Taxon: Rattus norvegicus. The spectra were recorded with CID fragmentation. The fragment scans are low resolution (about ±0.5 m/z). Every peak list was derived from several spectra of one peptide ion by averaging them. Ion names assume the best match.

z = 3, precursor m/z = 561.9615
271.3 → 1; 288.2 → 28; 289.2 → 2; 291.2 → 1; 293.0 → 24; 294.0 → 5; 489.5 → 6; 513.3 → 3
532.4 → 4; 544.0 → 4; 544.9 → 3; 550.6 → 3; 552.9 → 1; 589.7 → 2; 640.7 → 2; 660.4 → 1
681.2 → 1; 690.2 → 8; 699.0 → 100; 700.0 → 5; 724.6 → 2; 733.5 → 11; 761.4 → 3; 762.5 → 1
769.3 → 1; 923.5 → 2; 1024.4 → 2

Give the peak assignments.
288.2 -> y2, 532.4 -> y4, 660.4 -> y5, 761.4 -> y6, 733.5 -> y12 2+, 489.5 -> y12 3+, 923.5 -> b8, 699.0 -> b12 2+, 762.5 -> y6 M+1

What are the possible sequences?
FAGEKNYLTKEDLR
ID confidence: very high, 99%

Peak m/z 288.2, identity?
The identity of the m/z 288.2 peak is y2: the last 2 residues (LR), charge 1+.

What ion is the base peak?
m/z 699.0 is labelled b12 2+, which refers to the first 12 residues (FAGEKNYLTKED), charge 2+.